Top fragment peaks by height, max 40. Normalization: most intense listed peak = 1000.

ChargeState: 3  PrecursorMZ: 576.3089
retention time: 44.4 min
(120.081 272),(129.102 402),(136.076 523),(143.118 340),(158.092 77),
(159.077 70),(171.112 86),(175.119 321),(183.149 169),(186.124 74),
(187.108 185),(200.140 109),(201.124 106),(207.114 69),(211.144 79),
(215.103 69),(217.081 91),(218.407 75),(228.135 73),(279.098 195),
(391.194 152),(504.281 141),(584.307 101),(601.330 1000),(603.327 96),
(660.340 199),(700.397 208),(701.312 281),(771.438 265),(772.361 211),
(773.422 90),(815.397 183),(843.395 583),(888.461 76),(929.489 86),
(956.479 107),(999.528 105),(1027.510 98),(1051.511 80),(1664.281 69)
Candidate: ERQATDAALAVPLSER (99%)
Modifications: none | Elemental formula: C72H123N23O26 | Calculated monoisotopic mass: 1725.9010 Da | Precursor error: +2.3 ppm | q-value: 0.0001 | Protein match: FAD-linked oxidoreductase fmqD (fmqD, Q4WLW6) | Residues: 387-402 | Observed mass: 1725.905 Da | Termini: one end was not made by the enzyme | Stretches of unproven order: E1-D6, S14-E15
Annotation:
mz,ion
175.119,y1 +R
391.194,y3 +SE
504.281,y4 +L
601.330,y5 +P
700.397,y6 +V
771.438,y7 +A
701.312,b6
772.361,b7 +A
843.395,b8 +A
956.479,b9 +L
1027.510,b10 +A
158.092,y1-NH3
584.307,y5-NH3
815.397,a8
999.528,a10
143.118,internal-AV-CO
171.112,internal-AV
183.149,internal-PL-CO
201.124,internal-LS
211.144,internal-PL
217.081,internal-TD

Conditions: Sample conditions: material: conidial surface peptides (trypsin shaving); medium: potato dextrose agar. Digest: trypsin. The instrument used was Q Exactive HF.